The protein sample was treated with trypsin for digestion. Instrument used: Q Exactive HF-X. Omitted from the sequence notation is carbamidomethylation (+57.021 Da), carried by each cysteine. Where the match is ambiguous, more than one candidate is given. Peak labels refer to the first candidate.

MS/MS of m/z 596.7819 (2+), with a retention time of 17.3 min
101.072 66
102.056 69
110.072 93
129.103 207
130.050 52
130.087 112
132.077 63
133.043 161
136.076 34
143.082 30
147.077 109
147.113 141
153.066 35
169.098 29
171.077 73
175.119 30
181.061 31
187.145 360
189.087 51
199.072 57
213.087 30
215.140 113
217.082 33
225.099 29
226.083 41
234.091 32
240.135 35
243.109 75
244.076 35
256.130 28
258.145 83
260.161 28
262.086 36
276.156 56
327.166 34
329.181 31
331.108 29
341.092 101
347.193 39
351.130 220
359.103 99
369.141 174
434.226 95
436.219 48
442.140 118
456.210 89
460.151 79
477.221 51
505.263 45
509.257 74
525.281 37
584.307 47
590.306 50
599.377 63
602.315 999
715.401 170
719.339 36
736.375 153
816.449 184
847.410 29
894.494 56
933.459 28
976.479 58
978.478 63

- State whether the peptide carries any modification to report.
  Modifications to report: none.

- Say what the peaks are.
  102.056 (a1) | 129.103 (y1-H2O) | 130.087 (y1-NH3) | 133.043 (immonium C(cam)) | 147.113 (y1) | 169.098 (int. PA) | 187.145 (int. TL-CO) | 189.087 (a2) | 199.072 (b2-H2O) | 215.140 (int. TL) | 217.082 (b2) | 234.091 (int. CT-CO) | 244.076 (int. CT-H2O) | 256.130 (int. PAS) | 258.145 (y2-H2O) | 262.086 (int. CT) | 276.156 (y2) | 327.166 (int. PASA) | 329.181 (y3-H2O) | 347.193 (y3) | 359.103 (b3-H2O) | 434.226 (y4) | 456.210 (int. PASAE) | 460.151 (b4-H2O) | 505.263 (y5) | 584.307 (y6-H2O) | 602.315 (y6) | 715.401 (y7) | 816.449 (y8) | 976.479 (y9)

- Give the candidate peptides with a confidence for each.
  #1 ESCTLPASAEK - high

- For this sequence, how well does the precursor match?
  The theoretical m/z is 596.7794, which gives an error of +4.3 ppm.

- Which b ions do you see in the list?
  b2.

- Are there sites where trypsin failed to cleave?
  Missed sites: 0.